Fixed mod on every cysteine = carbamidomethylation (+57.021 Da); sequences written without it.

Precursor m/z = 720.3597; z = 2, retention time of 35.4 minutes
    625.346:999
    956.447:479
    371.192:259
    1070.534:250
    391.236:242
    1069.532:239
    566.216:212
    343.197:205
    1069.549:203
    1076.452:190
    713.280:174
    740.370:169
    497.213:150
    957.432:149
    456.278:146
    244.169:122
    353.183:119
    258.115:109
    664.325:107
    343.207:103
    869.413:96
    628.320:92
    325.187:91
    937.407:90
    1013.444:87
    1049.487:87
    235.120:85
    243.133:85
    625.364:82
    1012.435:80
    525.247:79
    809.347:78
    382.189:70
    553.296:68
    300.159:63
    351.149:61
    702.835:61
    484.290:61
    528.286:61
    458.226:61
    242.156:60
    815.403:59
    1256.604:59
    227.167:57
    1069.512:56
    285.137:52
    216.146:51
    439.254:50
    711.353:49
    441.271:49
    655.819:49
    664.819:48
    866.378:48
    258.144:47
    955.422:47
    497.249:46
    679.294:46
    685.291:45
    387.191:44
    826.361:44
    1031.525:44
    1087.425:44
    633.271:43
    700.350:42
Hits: no reliable match

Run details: Washes in PBS with protease inhibitors; SDS lysis, TCEP reduction, chloroacetamide alkylation, S-Trap trypsin digestion; nano-LC on Aurora C18 column, 70-min gradient; timsTOF Pro positive-mode DDA-PASEF. Sample details: extract: PBS wash with protease inhibitors. Enzyme used for proteolysis: trypsin. MS used: timsTOF Pro.